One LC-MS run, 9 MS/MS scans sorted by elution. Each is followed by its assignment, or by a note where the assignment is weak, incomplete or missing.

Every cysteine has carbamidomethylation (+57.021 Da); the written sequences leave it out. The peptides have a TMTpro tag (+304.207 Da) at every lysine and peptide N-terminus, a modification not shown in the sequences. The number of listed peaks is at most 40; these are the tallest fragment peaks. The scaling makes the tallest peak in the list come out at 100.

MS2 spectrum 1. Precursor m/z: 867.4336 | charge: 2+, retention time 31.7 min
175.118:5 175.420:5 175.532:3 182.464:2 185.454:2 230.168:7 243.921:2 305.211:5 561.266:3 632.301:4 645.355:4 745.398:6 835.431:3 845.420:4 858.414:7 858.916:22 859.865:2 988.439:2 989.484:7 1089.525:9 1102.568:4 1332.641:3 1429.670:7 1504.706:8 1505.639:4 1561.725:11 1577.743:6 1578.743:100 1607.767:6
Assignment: PNETNEIANANSR
Estimated confidence: 85%
Other possibilities: another sequence or form (confidence 15%)
Intensity explained: 27%; Bond coverage: 5 of 12
Ions assigned: y1 (175.118), y5 (561.266), y6 (632.301), y7 (745.398), y10 (1089.525), b3 (645.355), b6 (989.484), b7 (1102.568), p-NH3(2+) (858.916), intact tag (305.211)

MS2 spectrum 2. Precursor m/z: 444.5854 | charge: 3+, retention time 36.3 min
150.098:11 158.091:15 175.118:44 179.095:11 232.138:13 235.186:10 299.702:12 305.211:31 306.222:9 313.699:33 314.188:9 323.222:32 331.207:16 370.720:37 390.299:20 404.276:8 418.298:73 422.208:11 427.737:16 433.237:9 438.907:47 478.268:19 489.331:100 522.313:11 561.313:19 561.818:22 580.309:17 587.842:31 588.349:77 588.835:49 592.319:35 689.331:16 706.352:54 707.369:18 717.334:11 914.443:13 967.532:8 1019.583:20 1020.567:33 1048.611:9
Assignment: LAHNNFVGR
Estimated confidence: 99%
Other possibilities: none close
Intensity explained: 58%; Bond coverage: 8 of 8; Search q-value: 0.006
Ions assigned: y1 (175.118), y2 (232.138), y3 (331.207), y4 (478.268), y5 (592.319), y6 (706.352), y7(2+) (422.208), y8 (914.443), b1 (418.298), b2 (489.331), b3(2+) (313.699), b4(2+) (370.720), b5(2+) (427.737), y1-NH3 (158.091), y3-NH3 (314.188), y6-NH3 (689.331), a1 (390.299), p-NH3(3+) (438.907), intact tag (305.211)

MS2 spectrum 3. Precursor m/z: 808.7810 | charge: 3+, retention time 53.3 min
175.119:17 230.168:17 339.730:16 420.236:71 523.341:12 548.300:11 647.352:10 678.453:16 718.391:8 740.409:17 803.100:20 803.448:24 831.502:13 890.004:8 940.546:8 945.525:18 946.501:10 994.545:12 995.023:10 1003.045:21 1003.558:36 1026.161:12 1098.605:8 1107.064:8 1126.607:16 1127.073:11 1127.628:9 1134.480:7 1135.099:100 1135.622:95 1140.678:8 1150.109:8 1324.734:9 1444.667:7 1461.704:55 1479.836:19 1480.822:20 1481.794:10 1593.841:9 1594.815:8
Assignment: N[Deamidated]QVALNPQNTVFDAKR
Estimated confidence: 98%
Other possibilities: none close
Intensity explained: 37%; Bond coverage: 10 of 15; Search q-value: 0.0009
Ions assigned: y1 (175.119), y3 (678.453), y3(2+) (339.730), y5 (940.546), y7 (1140.678), y10 (1479.836), y10(2+) (740.409), y11 (1593.841), y15(2+) (1003.045), b1 (420.236), b2 (548.300), b3 (647.352), b4 (718.391), b5 (831.502), b6 (945.525), y15-NH3(2+) (994.545), p-NH3(3+) (803.100)

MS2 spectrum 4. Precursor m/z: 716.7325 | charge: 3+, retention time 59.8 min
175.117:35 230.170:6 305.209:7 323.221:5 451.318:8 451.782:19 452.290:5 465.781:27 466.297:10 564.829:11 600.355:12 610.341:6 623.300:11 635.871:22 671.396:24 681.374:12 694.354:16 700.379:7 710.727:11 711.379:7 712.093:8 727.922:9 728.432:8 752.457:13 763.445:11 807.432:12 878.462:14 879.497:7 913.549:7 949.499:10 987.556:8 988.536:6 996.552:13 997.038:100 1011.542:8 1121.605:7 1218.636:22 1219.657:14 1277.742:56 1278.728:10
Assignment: RIINEPTAAAIAYGLDR
Estimated confidence: 99%
Other possibilities: none close
Intensity explained: 46%; Bond coverage: 9 of 16; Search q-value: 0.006
Ions assigned: y1 (175.117), y5 (623.300), y6 (694.354), y7 (807.432), y8 (878.462), y9 (949.499), y11 (1121.605), y12 (1218.636), b5(2+) (465.781), b7(2+) (564.829), b8(2+) (600.355), b9(2+) (635.871), b10(2+) (671.396), b11(2+) (727.922), b12(2+) (763.445), b16(2+) (987.556), b5-NH3 (913.549), p-H2O(3+) (710.727), intact tag (305.209)

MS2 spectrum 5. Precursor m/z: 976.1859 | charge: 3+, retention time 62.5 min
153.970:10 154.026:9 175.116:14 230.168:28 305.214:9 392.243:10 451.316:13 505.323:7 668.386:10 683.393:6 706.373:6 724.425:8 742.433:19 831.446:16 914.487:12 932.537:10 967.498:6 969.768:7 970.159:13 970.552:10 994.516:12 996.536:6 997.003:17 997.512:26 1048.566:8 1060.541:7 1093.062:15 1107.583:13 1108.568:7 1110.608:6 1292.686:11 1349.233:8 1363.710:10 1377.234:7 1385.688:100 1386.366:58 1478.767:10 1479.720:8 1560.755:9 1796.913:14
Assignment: SLYYYIQQ[Deamidated]DTKGDYQK
Estimated confidence: 50%
Other possibilities: SLYYYIQ[Deamidated]QDTKGDYQK (confidence 40%)
These differ only in where the modification sits.
Ions assigned for the first candidate: y1 (451.316), y3 (742.433), y5 (914.487), y7(2+) (724.425), y12(2+) (1048.566), b1 (392.243), b2 (505.323), b3 (668.386), b4 (831.446), b5 (994.516), b6 (1107.583), b9 (1479.720), b13(2+) (1093.062), intact tag (305.214)

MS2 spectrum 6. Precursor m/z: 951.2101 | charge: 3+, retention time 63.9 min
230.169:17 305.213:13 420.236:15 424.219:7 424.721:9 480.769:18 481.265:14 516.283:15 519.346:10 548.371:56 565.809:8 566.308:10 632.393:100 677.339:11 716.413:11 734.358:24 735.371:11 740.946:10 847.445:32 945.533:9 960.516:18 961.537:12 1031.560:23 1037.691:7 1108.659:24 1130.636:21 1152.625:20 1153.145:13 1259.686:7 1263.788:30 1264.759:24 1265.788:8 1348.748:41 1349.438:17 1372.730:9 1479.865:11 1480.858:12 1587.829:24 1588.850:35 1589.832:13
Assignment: DAGEGLLAVQITDPEGKPK selected as M+1
Estimated confidence: 85%
Other possibilities: DAGEGLLAVQ[Deamidated]ITDPEGKPK (confidence 5%)
A deamidated peptide is hard to tell from a heavier isotope of the unmodified one.
Intensity explained: 53%; Bond coverage: 11 of 18
Ions assigned for the first candidate: y2 (548.371), y4 (1037.691), y4(2+) (519.346), y6 (1263.788), y6(2+) (632.393), y8 (1479.865), b1 (420.236), b4 (677.339), b5 (734.358), b6 (847.445), b7 (960.516), b8 (1031.560), b9 (1130.636), b13 (1587.829), intact tag (305.213), y8 M+1 (1480.858)

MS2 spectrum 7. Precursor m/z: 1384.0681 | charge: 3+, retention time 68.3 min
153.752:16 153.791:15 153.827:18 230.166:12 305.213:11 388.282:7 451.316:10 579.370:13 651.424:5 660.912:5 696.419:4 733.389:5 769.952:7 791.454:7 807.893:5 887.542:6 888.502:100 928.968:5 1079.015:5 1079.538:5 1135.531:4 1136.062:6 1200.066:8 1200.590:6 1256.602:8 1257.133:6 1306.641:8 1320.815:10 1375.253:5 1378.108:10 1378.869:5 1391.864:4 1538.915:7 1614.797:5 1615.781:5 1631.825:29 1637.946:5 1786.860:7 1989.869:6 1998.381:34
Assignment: AMEEMNGKDLEGENIEIVFAKPPDQK selected as M+1
Estimated confidence: 40%
Other possibilities: AMEEMNGKDLEGEN[Deamidated]IEIVFAKPPDQK (confidence 20%); another sequence or form (confidence 40%)
Ions assigned for the first candidate: y1 (451.316), y2 (579.370), y4 (791.454), y5 (888.502), y6 (1320.815), y6(2+) (660.912), y7 (1391.864), y7(2+) (696.419), y8 (1538.915), y8(2+) (769.952), y9 (1637.946), b9 (1614.797), b9(2+) (807.893), b11(2+) (928.968), b14(2+) (1079.015), b16(2+) (1200.066), b17(2+) (1256.602), intact tag (305.213)

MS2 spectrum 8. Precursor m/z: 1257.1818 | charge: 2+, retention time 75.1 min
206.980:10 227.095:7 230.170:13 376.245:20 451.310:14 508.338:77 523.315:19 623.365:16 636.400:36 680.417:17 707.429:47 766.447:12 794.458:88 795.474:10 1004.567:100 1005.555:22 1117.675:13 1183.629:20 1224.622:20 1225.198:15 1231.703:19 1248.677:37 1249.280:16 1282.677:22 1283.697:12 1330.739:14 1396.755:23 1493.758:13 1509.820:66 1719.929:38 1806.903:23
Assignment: AFLASPEYVNLPINGN[Deamidated]GK
Estimated confidence: 98%
Other possibilities: none close
Intensity explained: 78%; Bond coverage: 12 of 17; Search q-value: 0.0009
Ions assigned: y1 (451.310), y2 (508.338), y3 (623.365), y7 (1004.567), y8 (1117.675), y9 (1231.703), y10 (1330.739), y13 (1719.929), b1 (376.245), b2 (523.315), b3 (636.400), b4 (707.429), b5 (794.458), b8 (1183.629), b9 (1282.677), b10 (1396.755), b11 (1509.820), p-NH3(2+) (1248.677)

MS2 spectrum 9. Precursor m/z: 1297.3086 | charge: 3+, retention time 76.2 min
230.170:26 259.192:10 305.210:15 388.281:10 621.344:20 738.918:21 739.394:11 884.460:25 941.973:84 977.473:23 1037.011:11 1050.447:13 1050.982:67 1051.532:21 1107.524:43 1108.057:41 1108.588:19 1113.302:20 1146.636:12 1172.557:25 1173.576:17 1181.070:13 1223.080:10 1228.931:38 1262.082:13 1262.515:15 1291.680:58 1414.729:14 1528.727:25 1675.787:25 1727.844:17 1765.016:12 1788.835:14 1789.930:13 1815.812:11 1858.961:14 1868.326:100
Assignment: STQYMKEYQDAFLFNELKGETMDTS selected as M+1
Estimated confidence: 90%
Other possibilities: none close
Intensity explained: 30%; Bond coverage: 9 of 24; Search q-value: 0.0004
Ions assigned: y8 (1172.557), y10 (1414.729), y11 (1528.727), y12 (1675.787), b3 (621.344), b7(2+) (738.918), b9(2+) (884.460), b10(2+) (941.973), b11(2+) (977.473), intact tag (305.210)

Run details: Organisms in this study: Homo sapiens and Bos taurus. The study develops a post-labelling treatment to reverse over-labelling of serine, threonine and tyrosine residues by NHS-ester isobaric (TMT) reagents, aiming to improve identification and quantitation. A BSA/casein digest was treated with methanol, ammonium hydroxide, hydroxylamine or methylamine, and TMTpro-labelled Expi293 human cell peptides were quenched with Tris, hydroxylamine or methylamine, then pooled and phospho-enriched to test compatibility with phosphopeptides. The sample: strain: Expi293; material: cell line tryptic peptides; treatment: Tris quench. Proteolysis: trypsin. Tandem mass spectra were obtained on Orbitrap Ascend by means of HCD fragmentation.